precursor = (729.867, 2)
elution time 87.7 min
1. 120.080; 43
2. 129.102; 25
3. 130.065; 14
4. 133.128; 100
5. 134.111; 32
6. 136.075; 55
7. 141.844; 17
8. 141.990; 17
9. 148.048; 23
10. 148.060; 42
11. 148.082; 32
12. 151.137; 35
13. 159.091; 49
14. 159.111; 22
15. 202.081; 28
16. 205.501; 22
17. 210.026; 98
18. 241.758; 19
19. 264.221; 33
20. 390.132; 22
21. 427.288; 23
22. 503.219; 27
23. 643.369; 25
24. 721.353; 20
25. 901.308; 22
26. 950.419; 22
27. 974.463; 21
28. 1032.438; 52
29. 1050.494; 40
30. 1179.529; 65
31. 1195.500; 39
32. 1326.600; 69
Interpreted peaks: 120.080 F immonium; 133.128 y1-H2O; 134.111 y1-NH3; 136.075 Y immonium; 151.137 y1; 264.221 y2; 427.288 y3; 643.369 y5; 721.353 precursor-NH3^2; 1032.438 b8; 1050.494 y8; 1179.529 y9; 1195.500 b9; 1326.600 y10
Plausible peptides:
  K(+4.03)FEDEYSEYLK(+4.03), 0.99
Modified residues: a SILAC label on K1 and a SILAC label on K11
Calculated mass: 1457.7166 Da
Bonds covered: 7 of 10
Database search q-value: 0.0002
Protein: Peptidyl-prolyl cis-trans isomerase-like 3 (PPIL3, Q9H2H8)
Taxon: Homo sapiens
Observed mass: 1457.719 Da
Order not fixed by the main ion series: D4-Y6, S7-E8

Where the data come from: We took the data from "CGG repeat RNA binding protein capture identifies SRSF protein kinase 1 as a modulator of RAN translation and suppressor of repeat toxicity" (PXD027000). Sample: Homo sapiens. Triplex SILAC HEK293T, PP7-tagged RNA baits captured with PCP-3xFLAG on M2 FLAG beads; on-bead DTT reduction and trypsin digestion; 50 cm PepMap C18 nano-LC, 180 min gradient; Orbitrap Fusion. Recorded for this sample: strain: HEK293T; material: cells; extract: FLAG pull-down of PP7-tagged RNA. Protease used: trypsin. Measured on Orbitrap Fusion (HCD).